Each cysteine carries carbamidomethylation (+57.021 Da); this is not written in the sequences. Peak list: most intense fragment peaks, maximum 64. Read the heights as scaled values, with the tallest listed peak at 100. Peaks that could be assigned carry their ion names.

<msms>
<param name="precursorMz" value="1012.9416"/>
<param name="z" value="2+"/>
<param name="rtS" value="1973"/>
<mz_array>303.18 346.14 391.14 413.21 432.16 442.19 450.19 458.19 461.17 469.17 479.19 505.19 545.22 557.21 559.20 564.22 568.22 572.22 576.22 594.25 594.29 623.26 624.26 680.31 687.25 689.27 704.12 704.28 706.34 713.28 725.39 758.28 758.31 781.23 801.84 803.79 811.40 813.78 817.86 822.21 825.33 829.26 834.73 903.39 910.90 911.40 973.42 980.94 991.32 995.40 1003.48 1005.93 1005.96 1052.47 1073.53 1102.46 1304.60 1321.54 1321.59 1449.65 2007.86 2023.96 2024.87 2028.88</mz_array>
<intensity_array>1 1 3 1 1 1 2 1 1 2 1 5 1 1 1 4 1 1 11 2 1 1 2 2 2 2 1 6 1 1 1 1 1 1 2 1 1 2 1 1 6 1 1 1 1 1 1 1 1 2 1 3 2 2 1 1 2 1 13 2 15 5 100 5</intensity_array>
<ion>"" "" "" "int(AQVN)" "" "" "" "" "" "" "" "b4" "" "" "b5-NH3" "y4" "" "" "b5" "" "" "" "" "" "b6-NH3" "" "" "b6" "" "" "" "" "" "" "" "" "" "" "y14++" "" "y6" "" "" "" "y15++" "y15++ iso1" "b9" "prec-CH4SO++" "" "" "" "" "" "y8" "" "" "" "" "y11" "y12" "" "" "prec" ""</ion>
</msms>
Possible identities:
1. M[Oxidation]GWNAQPTAQVNFDNCR, 99%
Elemental formula: C84H125N27O28S2
Calculated mass: 2023.8629 Da
Precursor error: +2.8 ppm
Matched intensity: 65%
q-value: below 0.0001
Protein: Acyl-CoA dehydrogenase, short-chain specific (CCNA_01412, A0A0H3C6G8)
Protein positions: 202-218
Species: Caulobacter vibrioides
Precursor neutral mass: 2023.869 Da
Order not fixed by the main ion series: M1-G2, P7-A9, Q10-V11, N12-F13, D14-R17

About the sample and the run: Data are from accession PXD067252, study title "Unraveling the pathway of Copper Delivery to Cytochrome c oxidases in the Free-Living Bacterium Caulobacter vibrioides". Sample: Caulobacter vibrioides NA1000. Conditions of this sample: strain: NA1000; material: whole cells. The proteins underwent trypsin digestion. Measurements were performed with timsTOF Pro as the instrument.